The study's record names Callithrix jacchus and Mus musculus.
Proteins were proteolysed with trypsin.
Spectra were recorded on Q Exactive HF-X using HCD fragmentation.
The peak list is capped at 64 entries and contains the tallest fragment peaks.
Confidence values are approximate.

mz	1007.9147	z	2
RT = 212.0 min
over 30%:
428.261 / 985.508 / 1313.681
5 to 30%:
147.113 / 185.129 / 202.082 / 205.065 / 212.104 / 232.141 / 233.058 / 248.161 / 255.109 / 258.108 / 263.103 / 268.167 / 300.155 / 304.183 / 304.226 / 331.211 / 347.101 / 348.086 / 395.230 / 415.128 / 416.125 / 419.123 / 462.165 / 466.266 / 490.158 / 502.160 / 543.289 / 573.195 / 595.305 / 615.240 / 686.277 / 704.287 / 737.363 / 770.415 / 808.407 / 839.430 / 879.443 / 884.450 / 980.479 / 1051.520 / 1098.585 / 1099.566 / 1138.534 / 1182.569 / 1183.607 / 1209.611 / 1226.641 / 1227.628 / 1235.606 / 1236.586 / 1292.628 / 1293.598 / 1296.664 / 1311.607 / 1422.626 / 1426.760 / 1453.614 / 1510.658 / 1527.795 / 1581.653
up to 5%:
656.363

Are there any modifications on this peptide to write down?
Yes, the peptide is modified: carboxymethylation on C2 and carboxymethylation on C7.

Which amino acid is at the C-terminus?
That is lysine (K).

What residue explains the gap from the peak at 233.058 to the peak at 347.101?
The residue matching the gap of 114.043 is asparagine (N), residue mass 114.043.

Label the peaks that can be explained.
- y_1, 147.113
- y_2, 248.161
- y_3, 395.230
- y_4, 466.266
- y_5, 595.305
- y_7, 839.430
- y_10, 1138.534
- y_11, 1235.606
- y_12, 1292.628
- y_13, 1453.614
- y_14, 1510.658
- b_2, 233.058
- b_3, 347.101
- b_4-H2O, 416.125
- a_2, 205.065

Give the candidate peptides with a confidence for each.
- AC[+58.0055]NSAGC[+58.0055]GPPSDMIEAFTK - confident, 99%

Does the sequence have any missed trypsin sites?
None present.

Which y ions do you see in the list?
y1, y2, y3, y4, y5, y7, y10, y11, y12, y13 and y14.

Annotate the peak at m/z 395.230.
m/z 395.230 = y_3; the last 3 residues (FTK), charge 1+.

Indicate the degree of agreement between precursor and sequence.
Compared with the calculated m/z (1007.9132), the error amounts to +1.5 ppm.